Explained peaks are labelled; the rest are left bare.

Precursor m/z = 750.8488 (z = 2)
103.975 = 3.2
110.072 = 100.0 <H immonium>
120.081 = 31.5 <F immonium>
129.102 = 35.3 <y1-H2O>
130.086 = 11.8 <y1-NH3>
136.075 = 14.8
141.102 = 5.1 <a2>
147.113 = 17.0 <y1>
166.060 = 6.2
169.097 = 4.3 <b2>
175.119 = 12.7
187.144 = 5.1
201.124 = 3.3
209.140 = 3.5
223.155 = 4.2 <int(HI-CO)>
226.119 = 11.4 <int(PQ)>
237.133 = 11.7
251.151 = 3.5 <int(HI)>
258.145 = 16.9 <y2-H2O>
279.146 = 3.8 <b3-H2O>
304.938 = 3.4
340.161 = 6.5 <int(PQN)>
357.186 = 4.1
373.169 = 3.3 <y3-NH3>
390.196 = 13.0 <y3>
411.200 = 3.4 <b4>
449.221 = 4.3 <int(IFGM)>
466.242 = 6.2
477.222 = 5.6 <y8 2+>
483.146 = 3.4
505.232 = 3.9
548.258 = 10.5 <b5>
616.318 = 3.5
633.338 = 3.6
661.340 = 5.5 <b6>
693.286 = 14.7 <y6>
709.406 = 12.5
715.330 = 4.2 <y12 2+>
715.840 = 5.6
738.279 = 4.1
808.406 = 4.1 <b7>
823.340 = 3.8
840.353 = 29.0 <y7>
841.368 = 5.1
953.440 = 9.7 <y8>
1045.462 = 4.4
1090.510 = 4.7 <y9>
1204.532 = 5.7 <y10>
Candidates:
  APQNHIFGMDNEK (confidence 99%)
PTMs: none
Elemental formula: C64H97N19O21S
Theoretical neutral mass: 1499.6827 Da
Share of listed intensity explained: 75%
Bond coverage: 9 of 12
From protein: VWFD domain-containing protein (DPMN_105036, A0A9D4H8U5)
Species: Dreissena polymorpha
Order taken from the database: G8-D10, N11-E12

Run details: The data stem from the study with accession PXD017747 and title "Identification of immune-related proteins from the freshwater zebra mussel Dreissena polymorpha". The sample was sourced from Dreissena polymorpha. The study looks for immune proteins of the zebra mussel Dreissena polymorpha by exposing pooled hemolymph ex vivo for 4 h to the protozoan Cryptosporidium parvum or to RNA poly I:C (a virus mimic), against unexposed controls. Hemocytes and plasma were analysed separately by label-free shotgun proteomics, with five replicates per condition and compartment. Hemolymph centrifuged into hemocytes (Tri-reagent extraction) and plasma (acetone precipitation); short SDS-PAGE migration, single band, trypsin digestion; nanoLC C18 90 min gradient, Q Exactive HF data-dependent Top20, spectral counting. Protease: trypsin. The experiment used Q Exactive HF as its mass spectrometer.